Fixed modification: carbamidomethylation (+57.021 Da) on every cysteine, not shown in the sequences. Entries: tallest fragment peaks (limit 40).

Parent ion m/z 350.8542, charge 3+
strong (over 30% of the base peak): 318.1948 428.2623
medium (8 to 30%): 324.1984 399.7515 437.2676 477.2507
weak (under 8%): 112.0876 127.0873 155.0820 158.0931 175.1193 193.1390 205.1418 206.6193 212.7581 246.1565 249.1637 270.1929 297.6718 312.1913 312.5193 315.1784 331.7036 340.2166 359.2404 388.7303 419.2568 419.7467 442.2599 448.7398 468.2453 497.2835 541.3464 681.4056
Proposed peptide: PGTRLS[Phospho]LAR (0.50) or PGT[Phospho]RLSLAR (0.45)
Organism: Homo sapiens | Observed mass: 1049.541 Da
Ions assigned, assuming the first: immonium R-NH3 112.09, a2 127.09, b2 155.08, y1-NH3 158.09, y1 175.12, b4²⁺ 206.62, y2 246.16, int RL 270.19, b6-H3PO4²⁺ 297.67, int GTR 315.18, precursor-H3PO4³⁺ 318.19, y3 359.24, y7-H3PO4²⁺ 399.75, y4-H3PO4 428.26, y7²⁺ 448.74, y8-H2O²⁺ 468.25, y8²⁺ 477.25, y5-H3PO4 541.35

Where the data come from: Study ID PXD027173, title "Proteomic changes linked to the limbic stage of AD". Sampled organism(s): Homo sapiens. Conditions of this sample: material: brain tissue, entorhinal cortex; clinical group: Alzheimer's disease (Braak stage III-IV); extract: Fe(III)-IMAC phosphopeptide enrichment. Peptides were produced with trypsin as the protease. Instrument and fragmentation method: Q Exactive HF, HCD.